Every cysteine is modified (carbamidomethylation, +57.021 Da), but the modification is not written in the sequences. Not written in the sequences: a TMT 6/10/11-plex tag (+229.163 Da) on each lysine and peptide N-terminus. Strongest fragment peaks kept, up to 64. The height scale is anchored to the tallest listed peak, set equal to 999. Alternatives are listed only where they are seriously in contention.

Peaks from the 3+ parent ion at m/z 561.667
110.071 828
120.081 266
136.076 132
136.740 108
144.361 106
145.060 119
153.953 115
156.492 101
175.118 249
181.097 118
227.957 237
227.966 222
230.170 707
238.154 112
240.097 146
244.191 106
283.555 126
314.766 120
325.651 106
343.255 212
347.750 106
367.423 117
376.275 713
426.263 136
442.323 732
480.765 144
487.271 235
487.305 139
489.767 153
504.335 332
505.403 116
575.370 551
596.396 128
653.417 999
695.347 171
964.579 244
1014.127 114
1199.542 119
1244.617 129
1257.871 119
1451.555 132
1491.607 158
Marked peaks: 376.275 = y1+ +K, 504.335 = y2+ +Q, 575.370 = y3+ +A, 343.255 = b1+ +L, 442.323 = b2+ +V, 596.396 = b4+ +PG, 653.417 = b5+ +G, 487.305 = y2-NH3+, 230.170 = intact tag
Putative peptide: LVPGGPTEQAQK (99%)
PTMs: only the fixed ones
Theoretical neutral mass: 1681.9769 Da
Matched intensity: 45%
Backbone bonds with an ion: 7 of 11
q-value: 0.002
Protein match: RutC family protein UK114 (UK114, Q9V3W0)
Protein positions: 46-57

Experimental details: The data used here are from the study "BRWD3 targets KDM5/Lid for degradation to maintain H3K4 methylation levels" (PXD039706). Organism: Drosophila melanogaster. Sample details: material: embryos; time: 18-24 h after egg laying; extract: anti-HA immunoprecipitation; mixed conditions: BRWD3-HA IP and Oregon-R control IP, 3 replicates each. The protein sample was treated with trypsin for digestion. How were the spectra acquired? On Orbitrap Fusion, using HCD.